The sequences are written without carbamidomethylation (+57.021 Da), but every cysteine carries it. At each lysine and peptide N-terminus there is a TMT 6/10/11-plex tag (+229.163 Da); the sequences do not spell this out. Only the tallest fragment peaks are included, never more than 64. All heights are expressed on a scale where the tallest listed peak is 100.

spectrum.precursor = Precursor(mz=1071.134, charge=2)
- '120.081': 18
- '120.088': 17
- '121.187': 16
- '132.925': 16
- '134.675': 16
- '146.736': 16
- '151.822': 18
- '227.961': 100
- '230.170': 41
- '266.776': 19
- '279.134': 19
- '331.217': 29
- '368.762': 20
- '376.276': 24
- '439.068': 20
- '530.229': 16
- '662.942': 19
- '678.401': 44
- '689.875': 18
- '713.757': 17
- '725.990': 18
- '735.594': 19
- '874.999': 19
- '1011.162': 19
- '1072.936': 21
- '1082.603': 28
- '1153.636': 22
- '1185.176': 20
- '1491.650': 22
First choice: TIYAFGTVALEVLGTK, 0.90
PTMs: only the fixed ones | Protein: Titin (sls, Q9I7U4) | Protein's organism: Drosophila melanogaster | Precursor neutral mass: 2140.253 Da | Residues whose order the peaks leave open: I2-A4, F5-V8, L10-T15
Fragment matches: b4 678.401 | tag ion 230.170 | b1 331.217 | b8 1082.603 | y1 376.276 | b9 1153.636 | immonium F 120.081

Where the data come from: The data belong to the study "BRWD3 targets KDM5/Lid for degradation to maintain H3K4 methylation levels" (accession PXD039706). The analysed material came from Drosophila melanogaster. The sample: material: embryos; time: 18-24 h after egg laying; extract: anti-HA immunoprecipitation; mixed conditions: BRWD3-HA IP and Oregon-R control IP, 3 replicates each. Digestion was done with trypsin. For these measurements the instrument was Orbitrap Fusion and fragmentation was done by HCD.